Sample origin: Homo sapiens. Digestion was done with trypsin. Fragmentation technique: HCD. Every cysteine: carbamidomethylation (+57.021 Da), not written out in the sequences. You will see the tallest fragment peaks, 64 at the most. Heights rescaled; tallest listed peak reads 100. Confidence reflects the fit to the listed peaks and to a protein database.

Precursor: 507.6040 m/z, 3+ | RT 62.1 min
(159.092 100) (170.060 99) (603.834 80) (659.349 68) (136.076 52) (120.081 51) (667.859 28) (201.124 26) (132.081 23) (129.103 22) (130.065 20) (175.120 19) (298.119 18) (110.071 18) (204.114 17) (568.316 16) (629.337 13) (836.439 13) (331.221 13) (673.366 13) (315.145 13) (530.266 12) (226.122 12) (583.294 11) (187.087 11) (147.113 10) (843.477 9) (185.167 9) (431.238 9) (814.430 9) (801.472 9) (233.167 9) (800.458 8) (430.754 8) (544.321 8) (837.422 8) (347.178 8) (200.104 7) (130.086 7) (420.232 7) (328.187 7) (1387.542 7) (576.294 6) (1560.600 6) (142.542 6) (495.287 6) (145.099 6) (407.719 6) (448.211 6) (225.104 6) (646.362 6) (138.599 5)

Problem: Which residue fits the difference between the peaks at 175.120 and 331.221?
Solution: For a gap of 156.101, the match is arginine (R), with residue mass 156.101.

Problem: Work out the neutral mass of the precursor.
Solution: Subtract 1.00728 from the m/z and multiply the result by 3: 1519.790 Da.

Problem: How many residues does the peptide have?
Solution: It has 12 residues.

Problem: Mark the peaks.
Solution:
  175.120 y1 +R
  331.221 y2 +R
  646.362 y5 +VSE
  430.754 y7++ +TL
  568.316 y9++ +FQ
  603.834 y10++ +A
  667.859 y11++ +Q
  315.145 b2 +WQ
  530.266 y4-NH3
  629.337 y5-NH3
  843.477 y7-NH3
  659.349 y11-NH3++
  298.119 b2-NH3
  200.104 int(QA)
  120.081 F immonium
  159.092 W immonium

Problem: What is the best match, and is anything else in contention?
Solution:
#1 WQAFQTLVSERR (prob. 99%)